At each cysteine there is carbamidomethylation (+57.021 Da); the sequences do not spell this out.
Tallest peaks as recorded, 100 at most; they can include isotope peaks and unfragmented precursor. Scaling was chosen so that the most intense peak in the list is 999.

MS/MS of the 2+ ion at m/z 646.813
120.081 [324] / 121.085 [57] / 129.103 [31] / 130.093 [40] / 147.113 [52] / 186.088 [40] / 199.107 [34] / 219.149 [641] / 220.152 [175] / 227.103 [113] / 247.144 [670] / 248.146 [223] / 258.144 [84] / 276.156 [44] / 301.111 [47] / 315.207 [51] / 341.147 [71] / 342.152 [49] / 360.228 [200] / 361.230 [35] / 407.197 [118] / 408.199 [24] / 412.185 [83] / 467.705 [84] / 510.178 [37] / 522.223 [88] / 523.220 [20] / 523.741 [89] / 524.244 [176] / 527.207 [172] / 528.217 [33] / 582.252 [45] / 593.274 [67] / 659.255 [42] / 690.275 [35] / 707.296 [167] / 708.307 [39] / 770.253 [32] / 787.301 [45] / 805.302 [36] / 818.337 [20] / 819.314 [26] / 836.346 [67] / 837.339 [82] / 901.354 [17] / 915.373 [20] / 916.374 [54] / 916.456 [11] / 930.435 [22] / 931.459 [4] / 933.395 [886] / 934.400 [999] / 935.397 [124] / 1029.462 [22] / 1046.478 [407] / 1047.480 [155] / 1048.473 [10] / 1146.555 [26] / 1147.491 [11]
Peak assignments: 934.400 (y8 isotope), 933.395 (y8), 247.144 (b2), 219.149 (a2), 1046.478 (y9), 120.081 (imm(F)), 248.146 (b2 isotope), 360.228 (b3), 220.152 (a2 isotope), 527.207 (int PENAD), 707.296 (y6), 1047.480 (y9 isotope), 935.397 (y8 2nd isotope), 407.197 (y3), 227.103 (int PE), 523.741 (y9++), 522.223 (y4), 258.144 (y2-H2O), 412.185 (int PENA), 341.147 (int PEN), 836.346 (y7), 121.085 (imm(F) isotope), 916.374 (y8-NH3), 147.113 (y1), 276.156 (y2), 186.088 (int NA), 690.275 (y6-NH3), 361.230 (b3 isotope), 199.107 (int PE-CO), 129.103 (y1-H2O), 819.314 (y7-NH3), 408.199 (y3 isotope), 1029.462 (y9-NH3), 915.373 (y8-H2O), 818.337 (y7-H2O)
Sequences that fit: {"FVLPENADMEK": 0.99}
Mods: none
Elemental formula: C57H89N13O19S
Backbone bonds with an ion: 8 of 10
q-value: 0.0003
Observed mass: 1291.611 Da

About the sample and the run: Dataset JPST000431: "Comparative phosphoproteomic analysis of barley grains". Embryos isolated from barley seeds; protein extraction, trypsin digestion, phosphopeptide enrichment by HAMMOC (hydroxy acid-modified metal oxide chromatography); LC-MS/MS on a TripleTOF 5600. Sample details: organism: Hordeum vulgare; material: seed embryo; extract: phosphopeptide enrichment (HAMMOC). The protease here was trypsin. Instrument = TripleTOF 5600.